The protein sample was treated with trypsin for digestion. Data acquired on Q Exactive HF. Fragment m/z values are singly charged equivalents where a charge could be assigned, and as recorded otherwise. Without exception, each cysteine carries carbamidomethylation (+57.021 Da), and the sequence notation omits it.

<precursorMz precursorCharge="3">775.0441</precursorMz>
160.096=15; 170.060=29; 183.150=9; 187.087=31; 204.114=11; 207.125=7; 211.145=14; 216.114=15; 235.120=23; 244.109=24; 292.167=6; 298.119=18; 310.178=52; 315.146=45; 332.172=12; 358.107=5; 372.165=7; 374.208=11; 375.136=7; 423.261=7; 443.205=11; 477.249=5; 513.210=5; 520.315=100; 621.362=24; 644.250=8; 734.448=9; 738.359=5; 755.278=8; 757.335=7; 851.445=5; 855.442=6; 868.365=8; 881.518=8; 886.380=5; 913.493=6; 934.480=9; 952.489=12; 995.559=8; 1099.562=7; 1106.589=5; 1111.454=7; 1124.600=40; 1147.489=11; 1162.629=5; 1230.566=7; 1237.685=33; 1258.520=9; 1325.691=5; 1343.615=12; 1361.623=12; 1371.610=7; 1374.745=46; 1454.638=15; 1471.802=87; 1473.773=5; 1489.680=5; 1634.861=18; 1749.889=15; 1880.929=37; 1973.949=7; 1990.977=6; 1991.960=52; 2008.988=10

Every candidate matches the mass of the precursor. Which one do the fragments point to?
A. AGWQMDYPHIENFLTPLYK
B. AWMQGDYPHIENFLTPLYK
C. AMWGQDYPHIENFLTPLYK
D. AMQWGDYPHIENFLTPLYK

Select A (AGWQMDYPHIENFLTPLYK).

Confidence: 99%
Identified fragments:
183.15  internal PL-CO
207.13  internal PH-CO
211.15  internal PL
216.11  internal GW-CO
235.12  internal PH
244.11  internal GW
292.17  y(2)-H2O
310.18  y(2)
315.15  b(3)
372.17  internal GWQ
374.21  internal PLY
375.14  internal QMD
423.26  y(3)
443.21  b(4)
477.25  internal PHIE
513.21  internal DYPH
520.32  y(4)
621.36  y(5)
734.45  y(6)
738.36  internal PHIENF
881.52  y(7)
995.56  y(8)
1106.59  y(9)-H2O
1124.60  y(9)
1237.69  y(10)
1374.75  y(11)
1471.80  y(12)
1634.86  y(13)
1749.89  y(14)
1880.93  y(15)
1990.98  y(16)-H2O
1991.96  y(16)-NH3
2008.99  y(16)